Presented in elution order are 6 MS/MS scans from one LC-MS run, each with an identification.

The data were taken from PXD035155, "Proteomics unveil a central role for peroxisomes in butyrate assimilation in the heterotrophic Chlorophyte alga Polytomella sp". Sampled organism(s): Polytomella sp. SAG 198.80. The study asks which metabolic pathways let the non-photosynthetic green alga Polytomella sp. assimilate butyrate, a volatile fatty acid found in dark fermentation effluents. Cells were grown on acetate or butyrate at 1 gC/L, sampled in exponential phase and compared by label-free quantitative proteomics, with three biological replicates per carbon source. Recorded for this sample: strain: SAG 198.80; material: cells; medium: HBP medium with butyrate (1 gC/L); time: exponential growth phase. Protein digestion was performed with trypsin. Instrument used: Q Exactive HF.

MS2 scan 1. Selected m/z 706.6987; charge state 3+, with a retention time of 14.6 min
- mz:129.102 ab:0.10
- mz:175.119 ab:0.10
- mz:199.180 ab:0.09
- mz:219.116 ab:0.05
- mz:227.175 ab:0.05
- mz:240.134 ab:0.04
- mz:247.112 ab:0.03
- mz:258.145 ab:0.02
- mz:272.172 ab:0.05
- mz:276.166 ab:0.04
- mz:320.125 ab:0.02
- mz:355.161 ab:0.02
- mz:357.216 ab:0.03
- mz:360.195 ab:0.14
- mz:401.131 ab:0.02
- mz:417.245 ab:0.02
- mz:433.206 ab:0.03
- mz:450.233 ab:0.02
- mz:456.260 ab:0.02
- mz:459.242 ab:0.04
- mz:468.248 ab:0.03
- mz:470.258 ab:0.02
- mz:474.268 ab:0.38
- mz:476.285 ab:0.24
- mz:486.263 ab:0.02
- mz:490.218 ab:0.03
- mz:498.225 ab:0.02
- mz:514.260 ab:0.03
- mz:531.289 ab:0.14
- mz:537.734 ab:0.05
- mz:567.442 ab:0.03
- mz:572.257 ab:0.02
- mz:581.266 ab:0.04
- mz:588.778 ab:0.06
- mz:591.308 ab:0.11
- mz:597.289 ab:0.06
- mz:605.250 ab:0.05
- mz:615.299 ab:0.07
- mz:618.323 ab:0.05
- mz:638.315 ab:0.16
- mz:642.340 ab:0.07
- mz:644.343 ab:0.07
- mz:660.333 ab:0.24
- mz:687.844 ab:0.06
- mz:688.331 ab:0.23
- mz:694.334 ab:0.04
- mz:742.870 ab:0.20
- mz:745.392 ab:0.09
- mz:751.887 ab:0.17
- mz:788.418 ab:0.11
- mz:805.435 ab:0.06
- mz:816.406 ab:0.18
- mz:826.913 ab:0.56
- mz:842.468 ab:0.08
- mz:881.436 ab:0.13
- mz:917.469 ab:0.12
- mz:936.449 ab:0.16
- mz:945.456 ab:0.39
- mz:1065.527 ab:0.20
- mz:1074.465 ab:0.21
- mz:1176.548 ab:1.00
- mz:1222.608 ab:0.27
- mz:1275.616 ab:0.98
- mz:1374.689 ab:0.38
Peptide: LLEEEKVVGSDEKENLER selected as M+2, near certain, 99%
Modifications: none; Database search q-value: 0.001; Precursor neutral mass: 2117.074 Da (M+2 peak)
Interpreted peaks: 175.119 (y1); 417.245 (y3); 531.289 (y4); 660.333 (y5); 788.418 (y6); 917.469 (y7); 459.242 (y7 2+); 1176.548 (y10); 588.778 (y10 2+); 1275.616 (y11); 638.315 (y11 2+); 1374.689 (y12); 687.844 (y12 2+); 751.887 (y13 2+); 816.406 (y14 2+); 945.456 (y16 2+); 227.175 (b2); 514.260 (y4-NH3); 450.233 (y7-H2O 2+); 936.449 (y16-H2O 2+); 591.308 (b11-H2O 2+); 199.180 (a2); 240.134 (int. EK-H2O); 258.145 (int. EK); 357.216 (int. EKV)

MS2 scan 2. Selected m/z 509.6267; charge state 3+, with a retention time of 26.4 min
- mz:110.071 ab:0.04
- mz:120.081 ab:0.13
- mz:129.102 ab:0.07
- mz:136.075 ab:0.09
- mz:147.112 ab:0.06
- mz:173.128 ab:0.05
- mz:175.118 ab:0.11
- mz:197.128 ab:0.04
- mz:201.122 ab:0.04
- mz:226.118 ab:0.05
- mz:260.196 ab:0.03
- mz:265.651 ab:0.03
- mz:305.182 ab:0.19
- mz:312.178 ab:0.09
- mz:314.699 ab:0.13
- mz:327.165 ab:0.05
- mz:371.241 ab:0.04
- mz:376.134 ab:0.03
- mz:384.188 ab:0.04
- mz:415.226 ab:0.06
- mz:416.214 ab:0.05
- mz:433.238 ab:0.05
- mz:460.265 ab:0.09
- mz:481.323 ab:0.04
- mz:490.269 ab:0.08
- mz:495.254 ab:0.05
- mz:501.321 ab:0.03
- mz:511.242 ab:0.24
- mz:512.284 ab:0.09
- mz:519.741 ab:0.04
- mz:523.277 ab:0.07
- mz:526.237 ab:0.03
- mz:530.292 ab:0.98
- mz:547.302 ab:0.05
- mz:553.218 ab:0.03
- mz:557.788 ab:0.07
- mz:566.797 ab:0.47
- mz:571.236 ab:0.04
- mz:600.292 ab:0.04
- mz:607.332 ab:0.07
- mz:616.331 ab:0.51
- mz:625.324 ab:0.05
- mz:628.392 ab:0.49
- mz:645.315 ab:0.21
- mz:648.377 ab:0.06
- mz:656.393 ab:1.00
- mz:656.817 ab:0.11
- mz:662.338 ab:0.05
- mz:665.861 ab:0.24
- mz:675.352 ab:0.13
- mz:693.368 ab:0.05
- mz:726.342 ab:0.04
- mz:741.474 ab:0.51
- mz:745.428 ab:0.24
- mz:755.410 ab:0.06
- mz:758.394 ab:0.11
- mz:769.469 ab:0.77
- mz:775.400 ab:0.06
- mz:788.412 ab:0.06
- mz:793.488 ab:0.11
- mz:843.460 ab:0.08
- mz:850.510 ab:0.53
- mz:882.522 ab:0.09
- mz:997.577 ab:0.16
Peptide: FGVRPVILDPQTGK, near certain, 99%
Modifications: none; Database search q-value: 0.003; Precursor neutral mass: 1525.858 Da
Interpreted peaks: 147.112 (y1); 305.182 (y3); 433.238 (y4); 530.292 (y5); 265.651 (y5 2+); 645.315 (y6); 758.394 (y7); 460.265 (b4); 656.393 (b6); 769.469 (b7); 997.577 (b9); 129.102 (y1-H2O); 415.226 (y4-H2O); 416.214 (y4-NH3); 512.284 (y5-H2O); 628.392 (a6); 741.474 (a7); 197.128 (int. PV); 226.118 (int. PQ); 327.165 (int. PQT); 384.188 (int. PQTG); 120.081 (imm(F))

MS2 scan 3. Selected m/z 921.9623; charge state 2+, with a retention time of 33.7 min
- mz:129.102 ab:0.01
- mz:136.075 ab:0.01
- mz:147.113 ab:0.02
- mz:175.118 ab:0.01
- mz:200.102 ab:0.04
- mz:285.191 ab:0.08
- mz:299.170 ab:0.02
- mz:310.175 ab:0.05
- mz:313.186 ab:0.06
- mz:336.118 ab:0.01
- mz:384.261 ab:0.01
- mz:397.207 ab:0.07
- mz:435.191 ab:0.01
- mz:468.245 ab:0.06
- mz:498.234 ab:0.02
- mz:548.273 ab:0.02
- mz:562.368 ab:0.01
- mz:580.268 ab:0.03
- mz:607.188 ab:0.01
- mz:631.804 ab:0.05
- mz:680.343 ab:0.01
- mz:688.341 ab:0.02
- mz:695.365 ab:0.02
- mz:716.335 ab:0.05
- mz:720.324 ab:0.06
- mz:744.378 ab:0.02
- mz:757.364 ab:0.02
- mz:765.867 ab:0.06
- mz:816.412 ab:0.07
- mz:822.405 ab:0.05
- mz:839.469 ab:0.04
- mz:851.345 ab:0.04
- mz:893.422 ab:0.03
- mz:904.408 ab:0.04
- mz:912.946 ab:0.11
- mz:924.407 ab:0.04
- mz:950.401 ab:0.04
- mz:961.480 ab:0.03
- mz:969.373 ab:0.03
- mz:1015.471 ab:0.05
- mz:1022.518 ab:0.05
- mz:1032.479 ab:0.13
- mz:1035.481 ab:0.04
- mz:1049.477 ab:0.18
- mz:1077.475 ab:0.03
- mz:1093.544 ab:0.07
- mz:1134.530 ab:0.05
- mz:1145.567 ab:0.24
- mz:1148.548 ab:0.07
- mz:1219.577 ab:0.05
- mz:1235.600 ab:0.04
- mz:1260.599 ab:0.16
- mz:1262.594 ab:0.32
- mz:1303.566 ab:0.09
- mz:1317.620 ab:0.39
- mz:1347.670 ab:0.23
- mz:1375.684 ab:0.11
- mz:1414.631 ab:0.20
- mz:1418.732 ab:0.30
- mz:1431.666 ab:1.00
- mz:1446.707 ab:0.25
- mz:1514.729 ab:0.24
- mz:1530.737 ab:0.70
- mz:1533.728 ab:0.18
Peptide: AGAIVNGDISEVNLASYK with a sodium ion in place of a proton (+21.982 Da) (unlocalised), very likely, 90%
Precursor neutral mass: 1841.910 Da
Interpreted peaks: 147.113 (y1); 310.175 (y2); 397.207 (y3); 468.245 (y4); 695.365 (y6); 1032.479 (y9); 1145.567 (y10); 1260.599 (y11); 1317.620 (y12); 1431.666 (y13); 716.335 (y13 2+); 1530.737 (y14); 765.867 (y14 2+); 822.405 (y15 2+); 200.102 (b3); 313.186 (b4); 1049.477 (b11); 1148.548 (b12); 1262.594 (b13); 1375.684 (b14); 1446.707 (b15); 1533.728 (b16); 129.102 (y1-H2O); 1015.471 (y9-NH3); 1414.631 (y13-NH3); 757.364 (y14-NH3 2+); 680.343 (b8-H2O); 285.191 (a4); 1347.670 (a14); 912.946 (precursor-H2O 2+); 299.170 (int. NLA); 136.075 (imm(Y))

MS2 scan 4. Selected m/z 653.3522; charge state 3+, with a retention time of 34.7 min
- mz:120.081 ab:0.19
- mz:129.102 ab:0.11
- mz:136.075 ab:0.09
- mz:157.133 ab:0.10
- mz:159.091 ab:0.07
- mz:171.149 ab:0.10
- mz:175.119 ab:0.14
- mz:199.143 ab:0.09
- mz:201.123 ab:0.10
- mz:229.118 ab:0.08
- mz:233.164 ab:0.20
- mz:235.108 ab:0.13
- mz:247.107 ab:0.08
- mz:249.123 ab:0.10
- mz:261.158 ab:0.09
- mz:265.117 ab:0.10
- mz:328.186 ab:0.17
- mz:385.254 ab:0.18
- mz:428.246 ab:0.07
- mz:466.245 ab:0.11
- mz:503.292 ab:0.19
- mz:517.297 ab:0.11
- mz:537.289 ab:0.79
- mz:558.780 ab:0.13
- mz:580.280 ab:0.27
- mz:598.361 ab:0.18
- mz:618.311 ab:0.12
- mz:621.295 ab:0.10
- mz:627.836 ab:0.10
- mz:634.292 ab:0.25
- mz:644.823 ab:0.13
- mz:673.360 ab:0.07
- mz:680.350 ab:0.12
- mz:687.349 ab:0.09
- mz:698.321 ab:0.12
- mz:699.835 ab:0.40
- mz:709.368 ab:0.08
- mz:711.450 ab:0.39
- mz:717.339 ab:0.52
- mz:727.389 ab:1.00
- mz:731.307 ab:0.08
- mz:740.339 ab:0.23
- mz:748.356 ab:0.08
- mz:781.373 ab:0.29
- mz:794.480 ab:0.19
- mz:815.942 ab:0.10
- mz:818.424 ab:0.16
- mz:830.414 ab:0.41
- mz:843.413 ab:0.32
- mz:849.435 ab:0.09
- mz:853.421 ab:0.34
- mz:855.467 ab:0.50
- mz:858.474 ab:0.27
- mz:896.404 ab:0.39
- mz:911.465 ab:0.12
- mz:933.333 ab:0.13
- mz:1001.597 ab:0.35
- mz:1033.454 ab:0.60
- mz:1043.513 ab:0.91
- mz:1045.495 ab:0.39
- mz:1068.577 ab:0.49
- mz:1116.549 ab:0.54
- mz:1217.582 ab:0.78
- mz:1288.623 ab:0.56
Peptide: VVEVLQATASQLHSNFGR selected as M+2, near certain, 99%
Modifications: none; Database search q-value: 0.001; Precursor neutral mass: 1957.035 Da (M+2 peak)
Interpreted peaks: 175.119 (y1); 580.280 (y5); 717.339 (y6); 830.414 (y7); 1116.549 (y10); 558.780 (y10 2+); 1217.582 (y11); 1288.623 (y12); 644.823 (y12 2+); 199.143 (b2); 328.186 (b3); 699.835 (y13-H2O 2+); 171.149 (a2); 120.081 (imm(F))

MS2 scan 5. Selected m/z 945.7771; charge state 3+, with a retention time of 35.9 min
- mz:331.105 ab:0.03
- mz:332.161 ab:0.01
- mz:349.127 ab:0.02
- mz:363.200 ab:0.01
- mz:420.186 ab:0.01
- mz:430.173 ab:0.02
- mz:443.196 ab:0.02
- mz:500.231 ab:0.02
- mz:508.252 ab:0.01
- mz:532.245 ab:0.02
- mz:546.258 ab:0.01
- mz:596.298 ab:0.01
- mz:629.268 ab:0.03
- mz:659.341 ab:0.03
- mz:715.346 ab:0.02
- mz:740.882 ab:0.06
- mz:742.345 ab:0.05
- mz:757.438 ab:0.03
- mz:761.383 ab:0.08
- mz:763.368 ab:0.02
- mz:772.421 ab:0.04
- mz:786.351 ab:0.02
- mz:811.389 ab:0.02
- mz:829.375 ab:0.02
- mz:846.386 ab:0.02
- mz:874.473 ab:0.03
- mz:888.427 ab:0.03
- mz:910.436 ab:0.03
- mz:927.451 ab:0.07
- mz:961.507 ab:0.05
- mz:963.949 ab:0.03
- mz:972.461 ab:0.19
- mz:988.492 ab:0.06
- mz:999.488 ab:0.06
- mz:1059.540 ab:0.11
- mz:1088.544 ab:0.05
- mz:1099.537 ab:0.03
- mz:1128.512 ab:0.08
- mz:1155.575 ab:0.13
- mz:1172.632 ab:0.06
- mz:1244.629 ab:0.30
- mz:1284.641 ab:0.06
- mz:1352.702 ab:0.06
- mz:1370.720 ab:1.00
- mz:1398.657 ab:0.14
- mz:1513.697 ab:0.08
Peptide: C[Carbamidomethyl]TSVVAC[Carbamidomethyl]LPAYVDNEGHSISQGAVSGR selected as M+1, very likely, 90%
Modifications: carbamidomethylation on C1 and carbamidomethylation on C7; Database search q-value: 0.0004; Precursor neutral mass: 2834.309 Da (M+1 peak)
Interpreted peaks: 761.383 (y8); 874.473 (y9); 961.507 (y10); 1155.575 (y12); 1284.641 (y13); 1398.657 (y14); 1513.697 (y15); 888.427 (y17 2+); 972.461 (y19 2+); 963.949 (y19-NH3 2+); 331.105 (b3-H2O); 430.173 (b4-H2O); 332.161 (int. PAY); 546.258 (int. PAYVD)

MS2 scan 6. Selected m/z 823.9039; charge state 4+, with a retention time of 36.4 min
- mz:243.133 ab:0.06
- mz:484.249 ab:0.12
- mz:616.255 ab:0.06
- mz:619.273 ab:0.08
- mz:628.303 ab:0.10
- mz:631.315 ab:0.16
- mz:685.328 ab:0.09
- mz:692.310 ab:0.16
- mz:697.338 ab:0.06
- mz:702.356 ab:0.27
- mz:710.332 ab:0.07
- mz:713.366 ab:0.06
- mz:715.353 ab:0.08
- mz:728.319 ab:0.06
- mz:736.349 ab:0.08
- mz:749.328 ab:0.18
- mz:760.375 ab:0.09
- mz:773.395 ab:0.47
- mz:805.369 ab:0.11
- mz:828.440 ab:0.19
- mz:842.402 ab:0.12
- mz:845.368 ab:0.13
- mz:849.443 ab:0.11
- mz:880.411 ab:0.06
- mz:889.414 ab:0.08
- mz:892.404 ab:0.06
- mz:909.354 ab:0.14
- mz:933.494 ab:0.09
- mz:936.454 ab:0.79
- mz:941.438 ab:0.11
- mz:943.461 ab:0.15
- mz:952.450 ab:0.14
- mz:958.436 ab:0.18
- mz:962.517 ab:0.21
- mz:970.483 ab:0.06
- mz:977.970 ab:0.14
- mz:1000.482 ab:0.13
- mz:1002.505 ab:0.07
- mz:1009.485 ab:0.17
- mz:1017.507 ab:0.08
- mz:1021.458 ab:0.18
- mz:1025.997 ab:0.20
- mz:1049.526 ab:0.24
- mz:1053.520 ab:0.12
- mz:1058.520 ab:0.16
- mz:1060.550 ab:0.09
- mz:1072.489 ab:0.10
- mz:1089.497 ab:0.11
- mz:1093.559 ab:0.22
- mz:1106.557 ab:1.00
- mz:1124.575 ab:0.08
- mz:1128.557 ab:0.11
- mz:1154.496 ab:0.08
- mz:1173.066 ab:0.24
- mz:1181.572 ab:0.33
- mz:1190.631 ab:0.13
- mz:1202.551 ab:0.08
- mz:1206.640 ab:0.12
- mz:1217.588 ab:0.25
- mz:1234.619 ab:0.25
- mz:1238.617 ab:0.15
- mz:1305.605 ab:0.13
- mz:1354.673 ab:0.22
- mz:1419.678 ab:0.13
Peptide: TTSEAEQAIN[Deamidated]GLKAETIDGQQGLYAAFHEAK, very likely, 85%; else other, long shot, 15%
Modifications: deamidation on N10; Precursor neutral mass: 3291.586 Da
Interpreted peaks: 484.249 (y4); 631.315 (y5); 702.356 (y6); 773.395 (y7); 936.454 (y8); 1049.526 (y9); 1106.557 (y10); 1234.619 (y11); 1419.678 (y13); 1181.572 (y22 2+); 849.443 (y24 3+); 685.328 (y6-NH3); 1217.588 (y11-NH3); 1173.066 (y22-NH3 2+); 1021.458 (b20-NH3 2+)